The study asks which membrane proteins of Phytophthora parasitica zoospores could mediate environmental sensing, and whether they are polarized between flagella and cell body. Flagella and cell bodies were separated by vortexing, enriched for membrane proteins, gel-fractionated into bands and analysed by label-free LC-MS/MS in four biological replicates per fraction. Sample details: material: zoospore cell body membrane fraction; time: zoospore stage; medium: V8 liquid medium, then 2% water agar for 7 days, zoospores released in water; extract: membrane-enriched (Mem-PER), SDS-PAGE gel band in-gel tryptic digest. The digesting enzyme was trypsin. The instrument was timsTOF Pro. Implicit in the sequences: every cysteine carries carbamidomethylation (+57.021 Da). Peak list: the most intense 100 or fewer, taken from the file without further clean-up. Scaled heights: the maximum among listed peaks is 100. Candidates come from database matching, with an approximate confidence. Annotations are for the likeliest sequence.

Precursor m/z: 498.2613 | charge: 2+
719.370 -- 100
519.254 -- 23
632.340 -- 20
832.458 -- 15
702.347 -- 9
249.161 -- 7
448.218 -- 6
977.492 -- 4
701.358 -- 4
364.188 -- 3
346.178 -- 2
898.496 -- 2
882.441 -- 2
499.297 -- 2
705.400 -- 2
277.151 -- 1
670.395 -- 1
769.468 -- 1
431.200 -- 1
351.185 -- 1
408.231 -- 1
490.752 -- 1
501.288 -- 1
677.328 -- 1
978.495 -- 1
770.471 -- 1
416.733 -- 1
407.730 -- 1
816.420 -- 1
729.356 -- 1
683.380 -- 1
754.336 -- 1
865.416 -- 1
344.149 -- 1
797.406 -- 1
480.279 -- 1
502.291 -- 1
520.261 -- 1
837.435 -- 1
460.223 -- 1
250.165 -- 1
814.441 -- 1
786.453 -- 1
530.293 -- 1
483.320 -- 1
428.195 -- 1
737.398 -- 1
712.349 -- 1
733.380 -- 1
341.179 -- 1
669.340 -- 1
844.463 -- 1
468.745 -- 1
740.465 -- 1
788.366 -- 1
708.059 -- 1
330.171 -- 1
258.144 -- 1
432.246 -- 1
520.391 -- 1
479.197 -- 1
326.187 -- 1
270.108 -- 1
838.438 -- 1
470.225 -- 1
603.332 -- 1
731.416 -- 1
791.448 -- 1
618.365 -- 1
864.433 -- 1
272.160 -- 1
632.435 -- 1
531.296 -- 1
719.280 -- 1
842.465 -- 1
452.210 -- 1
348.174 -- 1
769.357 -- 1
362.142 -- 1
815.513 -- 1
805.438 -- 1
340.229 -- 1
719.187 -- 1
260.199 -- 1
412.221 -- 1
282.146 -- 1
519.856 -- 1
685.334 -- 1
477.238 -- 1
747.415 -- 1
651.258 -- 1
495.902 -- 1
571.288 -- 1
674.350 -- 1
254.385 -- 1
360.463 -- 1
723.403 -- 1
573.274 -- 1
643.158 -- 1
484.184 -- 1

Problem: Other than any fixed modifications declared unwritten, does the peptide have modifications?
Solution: No, nothing to report.

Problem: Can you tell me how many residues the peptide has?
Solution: Residue count: 9.

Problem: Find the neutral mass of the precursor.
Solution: Multiplying (m/z − 1.00728) by 2 gives a neutral mass of 994.508 Da.

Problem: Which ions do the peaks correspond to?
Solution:
y7+: 719.370
y5+: 519.254
y6+: 632.340
y8+: 832.458
y7-NH3+: 702.347
a2+: 249.161
y4+: 448.218
y7-H2O+: 701.358
b3+: 364.188
b3-H2O+: 346.178
y7-H2O++: 351.185
y8++: 416.733
y8-H2O++: 407.730
y5+ isotope: 520.261
a2+ isotope: 250.165
y8-H2O+: 814.441
b5-H2O+: 530.293
int. SLA: 272.160
b5-H2O+ isotope: 531.296

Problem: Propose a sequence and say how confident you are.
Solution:
1. YLSLASEGR	secure, 99%

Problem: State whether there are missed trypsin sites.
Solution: No site was missed.